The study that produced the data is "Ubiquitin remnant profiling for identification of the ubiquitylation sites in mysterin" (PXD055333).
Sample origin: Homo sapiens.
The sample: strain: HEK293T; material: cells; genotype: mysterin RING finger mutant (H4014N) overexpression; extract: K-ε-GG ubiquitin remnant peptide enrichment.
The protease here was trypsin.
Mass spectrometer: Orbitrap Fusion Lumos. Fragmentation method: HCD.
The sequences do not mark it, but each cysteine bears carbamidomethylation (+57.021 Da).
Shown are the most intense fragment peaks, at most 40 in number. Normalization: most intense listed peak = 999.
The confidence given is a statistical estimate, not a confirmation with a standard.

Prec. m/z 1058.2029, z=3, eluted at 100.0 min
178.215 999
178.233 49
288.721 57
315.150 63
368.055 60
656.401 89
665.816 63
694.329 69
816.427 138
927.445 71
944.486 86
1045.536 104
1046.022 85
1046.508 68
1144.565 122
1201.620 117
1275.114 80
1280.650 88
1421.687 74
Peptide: VMQWNILAQALGEGK[GG]DNFVQCPVEALK
Match probability: 60%
Observed mass: 3171.587 Da
Peak labels:
656.401 → y6+
816.427 → y7+
944.486 → y8+
1144.565 → y20++
1421.687 → b24++